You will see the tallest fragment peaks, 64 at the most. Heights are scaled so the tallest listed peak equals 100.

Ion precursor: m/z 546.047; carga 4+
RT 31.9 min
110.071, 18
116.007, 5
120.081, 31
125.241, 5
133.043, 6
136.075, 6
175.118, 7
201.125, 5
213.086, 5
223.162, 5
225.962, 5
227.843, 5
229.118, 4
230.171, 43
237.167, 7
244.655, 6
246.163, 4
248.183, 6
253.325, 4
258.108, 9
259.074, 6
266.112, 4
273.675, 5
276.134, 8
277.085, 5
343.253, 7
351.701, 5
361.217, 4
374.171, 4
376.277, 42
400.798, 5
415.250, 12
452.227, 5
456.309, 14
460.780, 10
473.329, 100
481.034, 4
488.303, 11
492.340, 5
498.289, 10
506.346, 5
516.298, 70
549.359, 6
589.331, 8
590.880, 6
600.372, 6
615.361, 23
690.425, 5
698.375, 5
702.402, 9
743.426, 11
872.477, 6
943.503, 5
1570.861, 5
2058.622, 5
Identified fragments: 473.329 (y2); 516.298 (b3); 230.171 (whole tag); 376.277 (y1); 120.081 (imm F); 615.361 (b4); 415.250 (b2); 488.303 (a3); 743.426 (b5); 498.289 (b3-H2O); 258.108 (int QE); 276.134 (int FQ); 237.167 (y2^2); 259.074 (int M(+15.99)E-H2O); 872.477 (b6); 201.125 (int TV); 277.085 (int M(+15.99)E); 943.503 (b7)
Candidate sequences:
1) (+229.16)-ANTVQEATFQM(+15.99)ELPK(+229.16) (almost certain)
Chemical formula: C90[13C]8H159N21[15N]2O30S
Monoisotopic mass: 2180.1553 Da
Species: Homo sapiens
Neutral mass: 2180.159 Da
Order not shown by the fragments: A1-N2, T8-L13

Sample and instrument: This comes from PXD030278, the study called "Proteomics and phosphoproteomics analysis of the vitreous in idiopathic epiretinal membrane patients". Derived from Homo sapiens. The study characterizes the vitreous proteome and phosphoproteome of patients with idiopathic epiretinal membrane, compared with patients with idiopathic macular hole as controls, to find fibrosis-related biomarkers and therapeutic targets. Samples were TMT-labelled and pooled, with parallel reaction monitoring used for verification. For digestion, trypsin was used. The mass spectrometer used was Orbitrap Exploris 480, with HCD as the fragmentation method.